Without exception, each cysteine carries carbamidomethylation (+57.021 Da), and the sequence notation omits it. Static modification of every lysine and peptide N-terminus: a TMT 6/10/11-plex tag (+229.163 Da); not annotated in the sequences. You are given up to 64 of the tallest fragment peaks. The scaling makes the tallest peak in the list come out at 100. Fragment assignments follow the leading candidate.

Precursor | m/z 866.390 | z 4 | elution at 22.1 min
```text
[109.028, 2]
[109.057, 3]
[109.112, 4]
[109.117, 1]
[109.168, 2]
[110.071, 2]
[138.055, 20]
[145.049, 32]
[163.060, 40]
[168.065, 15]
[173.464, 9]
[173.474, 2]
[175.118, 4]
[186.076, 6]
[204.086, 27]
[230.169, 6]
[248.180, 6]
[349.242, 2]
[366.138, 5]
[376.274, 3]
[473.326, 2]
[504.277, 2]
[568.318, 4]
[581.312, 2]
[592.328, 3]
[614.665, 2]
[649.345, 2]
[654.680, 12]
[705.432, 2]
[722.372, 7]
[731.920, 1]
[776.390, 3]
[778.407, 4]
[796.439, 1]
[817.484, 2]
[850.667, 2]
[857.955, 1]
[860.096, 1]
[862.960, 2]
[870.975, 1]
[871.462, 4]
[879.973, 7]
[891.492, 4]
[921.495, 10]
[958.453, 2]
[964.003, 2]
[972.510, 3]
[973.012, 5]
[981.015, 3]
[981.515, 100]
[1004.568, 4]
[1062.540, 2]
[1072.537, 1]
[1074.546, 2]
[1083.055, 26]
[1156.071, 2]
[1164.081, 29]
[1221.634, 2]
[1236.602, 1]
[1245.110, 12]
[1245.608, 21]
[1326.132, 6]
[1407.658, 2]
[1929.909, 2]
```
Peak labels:
y1 +R	175.118
y4 +ETV	504.277
b3 +FNT	592.328
b4 +W	778.407
b5 +L	891.492
b6 +L	1004.568
a1	349.242
ox HexNAc fragment	138.055
ox HexNAc-2H2O	168.065
ox HexNAc-H2O	186.076
ox HexNAc	204.086
ox HexHexNAc	366.138
Y1+++	654.680
Y2+++	722.372
Y3+++	776.390
Y0++	879.973
Y1++	981.515
Y2++	1083.055
Y3++	1164.081
Y4++	1245.110
Y5++	1326.132
immonium H	110.071
whole tag	230.169
Y4++ isotope	1245.608
Suggested sequence: FNTWLLHN[+1702.5813]ETVR selected as M+1
Conf.: probable, 90%
Elemental formula: C142[13C]4H230N23[15N]O71 | Calculated mass: 3460.5229 Da | Cleavages seen: 6 of 11 | From protein: Uncharacterized protein (CTHT_0003710, G0RZP6) | Position in protein: 153-164 | Taxon: Chaetomium thermophilum | Neutral mass: 3461.531 Da (M+1 peak)

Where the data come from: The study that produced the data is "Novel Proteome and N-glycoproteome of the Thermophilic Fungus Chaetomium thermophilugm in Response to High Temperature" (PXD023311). The sample was prepared from Thermochaetoides thermophila. Conditions of this sample: strain: CGMCC 3.17990; material: mycelium; medium: CCM medium; time: 3 days growth; temperature: 30, 50 and 55 °C mixed in one TMT set; fraction: 17. Protein cleavage by trypsin. Run on Q Exactive Plus, fragmented with HCD.